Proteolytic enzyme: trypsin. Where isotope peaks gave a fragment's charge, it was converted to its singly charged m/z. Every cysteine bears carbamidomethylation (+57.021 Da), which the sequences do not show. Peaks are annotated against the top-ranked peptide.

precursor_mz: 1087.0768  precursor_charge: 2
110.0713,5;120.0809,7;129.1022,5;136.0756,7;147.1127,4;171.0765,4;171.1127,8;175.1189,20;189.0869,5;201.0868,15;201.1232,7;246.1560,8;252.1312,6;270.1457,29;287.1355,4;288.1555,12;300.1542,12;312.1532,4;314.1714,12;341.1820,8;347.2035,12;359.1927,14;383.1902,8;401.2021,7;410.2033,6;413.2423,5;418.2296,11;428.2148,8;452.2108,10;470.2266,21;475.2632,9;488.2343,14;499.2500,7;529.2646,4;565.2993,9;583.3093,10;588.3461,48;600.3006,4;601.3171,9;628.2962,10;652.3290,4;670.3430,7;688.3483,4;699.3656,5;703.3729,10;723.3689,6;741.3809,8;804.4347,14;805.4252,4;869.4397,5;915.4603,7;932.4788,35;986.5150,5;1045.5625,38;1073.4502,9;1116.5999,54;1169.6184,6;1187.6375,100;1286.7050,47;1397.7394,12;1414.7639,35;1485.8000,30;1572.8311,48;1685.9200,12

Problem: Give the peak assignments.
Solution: y1 +R (175.12) | y2 +A (246.16) | y3 +T (347.20) | y4 +Q (475.26) | y5 +L (588.35) | y6 +D (703.37) | y8 +QT (932.48) | y9 +L (1045.56) | y10 +A (1116.60) | y11 +A (1187.64) | y12 +V (1286.71) | y13 +Q (1414.76) | y14 +A (1485.80) | y15 +S (1572.83) | y16 +L (1685.92) | b2 +ST (189.09) | b3 +V (288.16) | b4 +A (359.19) | b5 +E (488.23) | b6 +L (601.32) | b7 +S (688.35) | b10 +AQV (986.52) | y8-NH3 (915.46) | y11-H2O (1169.62) | y13-NH3 (1397.74) | y13-NH3 2+ (699.37) | b2-H2O (171.08) | b3-H2O (270.15) | b4-H2O (341.18) | b5-H2O (470.23) | b6-H2O (583.31) | b7-H2O (670.34) | b8-H2O (741.38) | b9-H2O (869.44) | int VA (171.11) | int AE (201.09) | int TV (201.12) | int SAQ (287.14) | int VAE (300.15) | int AEL (314.17) | int TVAE (401.20) | int VAEL (413.24)

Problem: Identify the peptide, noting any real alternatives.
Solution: STVAELSAQVAALQTDLQTAR, high, 99%

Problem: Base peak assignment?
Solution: m/z 1187.6375 = y11; the last 11 residues (AALQTDLQTAR), charge 1+.

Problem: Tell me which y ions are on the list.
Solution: y1, y2, y3, y4, y5, y6, y8, y9, y10, y11, y12, y13, y14, y15 and y16.

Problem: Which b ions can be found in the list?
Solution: b2, b3, b4, b5, b6, b7 and b10.

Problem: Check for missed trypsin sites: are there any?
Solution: No missed cleavages.